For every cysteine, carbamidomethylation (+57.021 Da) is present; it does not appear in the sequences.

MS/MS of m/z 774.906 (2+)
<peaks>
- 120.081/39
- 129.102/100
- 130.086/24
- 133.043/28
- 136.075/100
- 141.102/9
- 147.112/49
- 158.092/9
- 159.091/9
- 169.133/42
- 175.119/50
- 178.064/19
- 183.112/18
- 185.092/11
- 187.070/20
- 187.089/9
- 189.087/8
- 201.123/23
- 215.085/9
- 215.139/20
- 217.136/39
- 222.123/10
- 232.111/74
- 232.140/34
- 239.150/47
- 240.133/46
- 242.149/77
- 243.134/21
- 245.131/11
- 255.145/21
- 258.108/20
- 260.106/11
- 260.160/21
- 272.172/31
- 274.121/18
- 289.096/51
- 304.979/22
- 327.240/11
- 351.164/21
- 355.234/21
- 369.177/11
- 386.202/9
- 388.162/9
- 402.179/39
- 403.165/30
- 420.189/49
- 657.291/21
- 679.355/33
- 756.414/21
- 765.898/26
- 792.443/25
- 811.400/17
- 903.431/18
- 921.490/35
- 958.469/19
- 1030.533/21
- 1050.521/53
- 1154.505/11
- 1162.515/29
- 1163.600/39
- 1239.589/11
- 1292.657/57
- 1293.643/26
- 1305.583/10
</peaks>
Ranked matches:
  QKELEEIYMLPR (0.99)
Modified residues: none
Chemical formula: C69H113N17O21S
Share of listed intensity explained: 32%
Backbone bonds with an ion: 8 of 11
Observed mass: 1547.797 Da
Order not fixed by the main ion series: Q1-K2, Y8-L10
Peak identities:
* 136.075 = immonium Y
* 158.092 = y1-NH3
* 175.119 = y1
* 239.150 = b2-H2O
* 240.133 = b2-NH3
* 255.145 = y2-NH3
* 272.172 = y2
* 369.177 = b3-NH3
* 386.202 = b3
* 679.355 = y5
* 765.898 = prec-H2O^2
* 792.443 = y6
* 921.490 = y7
* 1050.521 = y8
* 1163.600 = y9
* 1292.657 = y10

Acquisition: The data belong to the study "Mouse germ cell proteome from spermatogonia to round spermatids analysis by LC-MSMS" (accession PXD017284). The sample material stems from Mus musculus. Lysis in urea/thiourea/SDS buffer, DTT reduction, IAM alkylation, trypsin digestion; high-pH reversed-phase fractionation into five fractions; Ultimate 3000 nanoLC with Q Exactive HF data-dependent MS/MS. Recorded for this sample: material: male germ cells; fraction: fraction 2. Protease used: trypsin. MS/MS on Q Exactive HF, fragmentation by HCD.